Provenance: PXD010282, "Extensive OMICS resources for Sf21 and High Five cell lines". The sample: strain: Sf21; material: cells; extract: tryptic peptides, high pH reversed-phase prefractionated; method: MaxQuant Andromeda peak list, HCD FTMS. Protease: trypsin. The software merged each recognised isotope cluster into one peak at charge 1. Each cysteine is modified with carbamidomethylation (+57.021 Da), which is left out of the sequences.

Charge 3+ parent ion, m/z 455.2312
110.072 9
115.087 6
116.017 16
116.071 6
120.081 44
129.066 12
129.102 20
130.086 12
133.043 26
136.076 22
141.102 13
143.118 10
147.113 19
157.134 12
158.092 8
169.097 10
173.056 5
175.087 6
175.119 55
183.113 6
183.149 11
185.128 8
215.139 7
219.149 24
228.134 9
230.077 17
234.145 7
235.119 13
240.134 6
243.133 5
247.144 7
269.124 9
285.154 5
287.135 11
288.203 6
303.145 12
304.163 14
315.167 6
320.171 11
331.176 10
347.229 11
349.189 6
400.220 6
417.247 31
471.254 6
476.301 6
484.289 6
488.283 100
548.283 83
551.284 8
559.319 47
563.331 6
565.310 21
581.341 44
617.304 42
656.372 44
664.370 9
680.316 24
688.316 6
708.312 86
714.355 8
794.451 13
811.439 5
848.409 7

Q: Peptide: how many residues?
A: It has 11 residues.

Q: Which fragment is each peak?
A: [(488.28, "y_4"), (708.31, "b_5"), (548.28, "b_4"), (175.12, "y_1"), (559.32, "y_5"), (656.37, "y_6"), (417.25, "y_3"), (133.04, "imm. C(cam)"), (680.32, "a_5"), (136.08, "imm. Y"), (304.16, "y_2"), (141.10, "internal PA-CO"), (303.15, "b_2-NH3"), (157.13, "internal AL-CO"), (287.14, "y_2-NH3"), (320.17, "b_2"), (169.10, "internal PA"), (158.09, "y_1-NH3"), (185.13, "internal AL"), (215.14, "internal LE-CO"), (471.25, "y_4-NH3"), (240.13, "internal PAA"), (400.22, "y_3-NH3"), (243.13, "internal LE")]

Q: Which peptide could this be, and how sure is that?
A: YRLDCPAALER [almost certain, 99%]

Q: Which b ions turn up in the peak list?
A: b2, b4 and b5.